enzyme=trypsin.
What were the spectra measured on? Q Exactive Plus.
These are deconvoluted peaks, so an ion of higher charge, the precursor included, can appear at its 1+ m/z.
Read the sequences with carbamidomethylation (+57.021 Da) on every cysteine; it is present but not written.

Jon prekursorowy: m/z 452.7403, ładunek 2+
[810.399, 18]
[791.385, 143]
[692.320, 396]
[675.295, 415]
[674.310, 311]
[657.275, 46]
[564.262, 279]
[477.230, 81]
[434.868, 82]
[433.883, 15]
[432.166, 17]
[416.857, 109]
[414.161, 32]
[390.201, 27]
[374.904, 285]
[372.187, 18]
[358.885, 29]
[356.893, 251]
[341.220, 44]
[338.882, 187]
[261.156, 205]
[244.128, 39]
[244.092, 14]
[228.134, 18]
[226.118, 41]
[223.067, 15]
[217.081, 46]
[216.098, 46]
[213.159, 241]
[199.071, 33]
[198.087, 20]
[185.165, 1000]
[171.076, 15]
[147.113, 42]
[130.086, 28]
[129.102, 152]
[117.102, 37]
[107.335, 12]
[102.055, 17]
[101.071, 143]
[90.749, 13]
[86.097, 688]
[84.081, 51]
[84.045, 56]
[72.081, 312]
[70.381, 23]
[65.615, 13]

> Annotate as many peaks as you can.
72.081: immonium V
84.045: immonium E-18
84.081: immonium K-17
86.097: immonium L/I
101.071: immonium Q
102.055: immonium E
129.102: y_1-18
130.086: y_1-17
147.113: y_1
185.165: a_2
198.087: internal-QS-18
199.071: internal-SE-18
213.159: b_2
216.098: internal-QS
217.081: internal-SE
228.134: internal-VQ
244.092: internal-EN
244.128: y_2-17
261.156: y_2
341.220: b_3
372.187: y_3-18
390.201: y_3
477.230: y_4
564.262: y_5
674.310: y_6-18
675.295: y_6-17
692.320: y_6
791.385: y_7

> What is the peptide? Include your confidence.
LVQSSENK
Confidence: very strong

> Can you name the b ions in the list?
b2 and b3.

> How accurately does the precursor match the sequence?
With a calculated m/z of 452.7404, the error comes to -0.1 ppm.